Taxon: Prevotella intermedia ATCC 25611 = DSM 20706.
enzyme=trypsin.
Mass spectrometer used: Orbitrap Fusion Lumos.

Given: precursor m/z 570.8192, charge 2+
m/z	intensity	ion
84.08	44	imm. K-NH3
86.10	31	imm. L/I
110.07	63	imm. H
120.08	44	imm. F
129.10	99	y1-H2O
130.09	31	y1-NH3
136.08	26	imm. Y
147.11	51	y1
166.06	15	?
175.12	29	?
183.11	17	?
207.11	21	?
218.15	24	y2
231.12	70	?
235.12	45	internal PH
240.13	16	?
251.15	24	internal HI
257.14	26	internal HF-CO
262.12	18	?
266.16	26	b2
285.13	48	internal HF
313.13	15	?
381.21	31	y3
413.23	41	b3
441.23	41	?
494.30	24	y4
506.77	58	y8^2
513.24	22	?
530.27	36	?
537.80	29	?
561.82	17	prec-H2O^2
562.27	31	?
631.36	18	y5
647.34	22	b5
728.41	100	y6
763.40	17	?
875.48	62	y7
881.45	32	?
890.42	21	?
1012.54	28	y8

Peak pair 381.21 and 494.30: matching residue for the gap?
The spacing of 113.09 matches leucine or isoleucine (L/I), whose residue mass is 113.08.

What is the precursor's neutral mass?
From (m/z − 1.00728) × 2 we get 1139.624 Da.

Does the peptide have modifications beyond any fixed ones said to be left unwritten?
No reportable modification.

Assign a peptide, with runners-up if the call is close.
KHFPHIYAK (99%)

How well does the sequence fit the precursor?
The m/z should be 570.8193 in theory, so the error is -0.1 ppm.

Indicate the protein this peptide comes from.
L-aspartate oxidase (CUC04_04085, A0A2G9IFU8), residues 325 to 333; it is shared, with other genes numbering 12.